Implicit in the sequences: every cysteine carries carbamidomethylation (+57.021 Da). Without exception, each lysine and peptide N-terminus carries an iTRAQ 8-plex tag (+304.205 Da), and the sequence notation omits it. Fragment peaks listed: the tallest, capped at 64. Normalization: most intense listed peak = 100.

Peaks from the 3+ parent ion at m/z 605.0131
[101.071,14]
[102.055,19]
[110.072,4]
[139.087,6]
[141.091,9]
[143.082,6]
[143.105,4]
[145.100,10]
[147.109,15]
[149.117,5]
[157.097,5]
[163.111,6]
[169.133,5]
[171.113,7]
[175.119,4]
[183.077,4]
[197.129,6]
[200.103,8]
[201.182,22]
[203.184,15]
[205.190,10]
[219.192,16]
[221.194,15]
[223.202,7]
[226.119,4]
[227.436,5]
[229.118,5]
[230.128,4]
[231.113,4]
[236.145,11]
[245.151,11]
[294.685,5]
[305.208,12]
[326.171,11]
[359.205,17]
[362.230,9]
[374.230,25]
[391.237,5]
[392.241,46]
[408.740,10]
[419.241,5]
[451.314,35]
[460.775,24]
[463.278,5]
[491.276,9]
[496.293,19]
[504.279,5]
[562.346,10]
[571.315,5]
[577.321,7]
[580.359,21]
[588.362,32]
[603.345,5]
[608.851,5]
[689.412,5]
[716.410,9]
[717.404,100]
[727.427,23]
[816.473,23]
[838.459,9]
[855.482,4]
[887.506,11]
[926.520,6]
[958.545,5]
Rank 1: SPVEVAAQFEK
Confidence: 0.99
Modifications: only the fixed ones | Calculated monoisotopic mass: 1812.0243 Da | Precursor mass error: -3.7 ppm | Intensity explained: 54% | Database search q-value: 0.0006 | Order not fixed by the main ion series: P2-V3
Fragment matches:
b_4: 717.404
b_1: 392.241
y_1: 451.314
b_3: 588.362
y_3: 727.427
b_5: 816.473
y_2: 580.359
imm E: 102.055
imm Q: 101.071
cleaved tag: 305.208
b_6: 887.506
int PVE: 326.171
y_2-H2O: 562.346
y_4-NH3: 838.459
int AQ: 200.103
int VA: 171.113
int PV: 197.129
int AA: 143.082
y_5: 926.520
a_4: 689.412
y_4-H2O++: 419.241
b_7: 958.545
int PV-CO: 169.133
int VE: 229.118
y_4: 855.482

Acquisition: Source organism: Capra hircus. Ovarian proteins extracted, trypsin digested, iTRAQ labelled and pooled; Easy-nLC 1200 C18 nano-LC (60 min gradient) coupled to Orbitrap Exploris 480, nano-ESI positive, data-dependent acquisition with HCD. Experimental condition: strain: Anhui white goat; material: ovary; itraq mix: prepubertal and pubertal ovaries. Proteolysis was carried out with trypsin.